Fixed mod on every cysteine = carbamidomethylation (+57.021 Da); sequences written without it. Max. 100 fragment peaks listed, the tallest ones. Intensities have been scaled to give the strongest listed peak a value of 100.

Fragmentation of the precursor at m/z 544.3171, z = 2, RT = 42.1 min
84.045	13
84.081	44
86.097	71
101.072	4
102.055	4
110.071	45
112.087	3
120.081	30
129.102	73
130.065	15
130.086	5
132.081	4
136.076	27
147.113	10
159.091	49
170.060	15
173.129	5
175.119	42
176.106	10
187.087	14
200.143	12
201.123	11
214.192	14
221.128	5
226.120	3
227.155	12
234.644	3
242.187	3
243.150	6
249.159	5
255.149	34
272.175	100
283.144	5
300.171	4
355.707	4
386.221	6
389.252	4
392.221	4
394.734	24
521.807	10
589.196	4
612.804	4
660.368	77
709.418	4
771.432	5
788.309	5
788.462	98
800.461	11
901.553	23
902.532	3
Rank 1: WIKDGVTLR
Reliability: firm, 98%
Close rivals: n/a
Calculated mass: 1086.6186 Da | Precursor error: +1.0 ppm | Share of listed intensity explained: 59% | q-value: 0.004 | Protein's organism: Dreissena polymorpha
Fragment annotation:
| m/z | ion |
|---|---|
| 175.119 | y1 +R |
| 389.252 | y3 +TL |
| 660.368 | y6 +DGV |
| 788.462 | y7 +K |
| 394.734 | y7(2+) |
| 901.553 | y8 +I |
| 300.171 | b2 +WI |
| 771.432 | y7-NH3 |
| 386.221 | y7-NH3(2+) |
| 272.175 | a2 |
| 173.129 | int(VT-CO) |
| 201.123 | int(VT) |
| 214.192 | int(IK-CO) |
| 242.187 | int(IK) |
| 84.081 | imm K-NH3 |
| 86.097 | imm L/I |
| 112.087 | imm R-NH3 |
| 159.091 | imm W |

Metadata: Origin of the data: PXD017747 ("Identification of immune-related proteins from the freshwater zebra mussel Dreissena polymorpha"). The material is from Dreissena polymorpha. Proteins were cut into peptides with trypsin. Data acquired on Q Exactive HF.